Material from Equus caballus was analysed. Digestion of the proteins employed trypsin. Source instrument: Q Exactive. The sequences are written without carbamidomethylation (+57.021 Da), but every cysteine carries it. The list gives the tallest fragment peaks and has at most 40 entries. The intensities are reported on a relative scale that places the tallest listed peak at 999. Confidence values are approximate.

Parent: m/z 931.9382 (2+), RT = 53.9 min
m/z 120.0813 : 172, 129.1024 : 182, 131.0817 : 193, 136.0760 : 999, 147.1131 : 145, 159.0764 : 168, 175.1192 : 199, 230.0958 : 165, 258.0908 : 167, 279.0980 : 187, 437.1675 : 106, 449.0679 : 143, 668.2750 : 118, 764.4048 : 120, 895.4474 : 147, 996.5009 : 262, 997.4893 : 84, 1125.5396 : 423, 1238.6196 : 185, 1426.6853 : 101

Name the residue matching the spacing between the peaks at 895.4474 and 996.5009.
With a residue mass of 101.0477, threonine (T) matches the gap of 101.0535.

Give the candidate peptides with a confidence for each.
SAYDSTIETMNYAQIR, probability 0.99

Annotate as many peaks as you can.
a2 = 131.0817, imm. Y = 136.0760, b2 = 159.0764, y1 = 175.1192, YD internal = 279.0980, b4 = 437.1675, y6 = 764.4048, y7 = 895.4474, y8 = 996.5009, y9 = 1125.5396, y10 = 1238.6196

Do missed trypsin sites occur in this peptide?
Missed cleavages: none.

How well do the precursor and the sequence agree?
Referenced to the computed m/z of 931.9331, the error is +5.5 ppm.

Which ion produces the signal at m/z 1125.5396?
m/z 1125.5396 is identified as y9, representing the last 9 residues (ETMNYAQIR), charge 1+.

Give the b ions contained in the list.
b2 and b4.